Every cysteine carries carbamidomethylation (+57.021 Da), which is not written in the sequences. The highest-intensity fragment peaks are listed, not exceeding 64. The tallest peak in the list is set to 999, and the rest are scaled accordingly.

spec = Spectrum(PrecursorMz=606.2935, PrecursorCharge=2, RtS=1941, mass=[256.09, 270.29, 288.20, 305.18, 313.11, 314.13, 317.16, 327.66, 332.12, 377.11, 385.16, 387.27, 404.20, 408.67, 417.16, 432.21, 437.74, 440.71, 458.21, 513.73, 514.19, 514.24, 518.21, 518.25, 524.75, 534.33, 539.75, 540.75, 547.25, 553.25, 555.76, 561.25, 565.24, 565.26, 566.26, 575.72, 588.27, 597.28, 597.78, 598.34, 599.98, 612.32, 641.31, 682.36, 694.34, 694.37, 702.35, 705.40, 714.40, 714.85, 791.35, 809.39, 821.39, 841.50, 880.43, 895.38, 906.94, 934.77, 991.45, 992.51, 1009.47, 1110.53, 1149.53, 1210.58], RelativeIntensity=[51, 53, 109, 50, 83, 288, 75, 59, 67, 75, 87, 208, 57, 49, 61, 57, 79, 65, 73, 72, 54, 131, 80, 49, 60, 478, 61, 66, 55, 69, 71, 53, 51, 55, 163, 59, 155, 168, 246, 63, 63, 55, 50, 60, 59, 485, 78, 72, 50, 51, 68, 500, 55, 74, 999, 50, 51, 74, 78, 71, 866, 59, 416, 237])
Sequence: TTEADCFVLR (prob. 0.90)
Monoisotopic mass: 1210.5652 Da
Mass error: +6.0 ppm
Share of listed intensity explained: 57%
Cleavages seen: 8 of 9
Observed mass: 1210.572 Da
Stretches of unproven order: L9-R10
Fragment assignments: 880.43 y7, 1009.47 y8, 809.39 y6, 694.37 y5, 534.33 y4, 314.13 b3-H2O, 597.78 p-NH3++, 387.27 y3, 597.28 p-H2O++, 288.20 y2, 518.21 b5, 991.45 y8-H2O, 555.76 y9++, 440.71 y7++, 417.16 int TEAD, 1110.53 y9, 432.21 y7-NH3++, 547.25 y9-NH3++

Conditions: Digest: trypsin.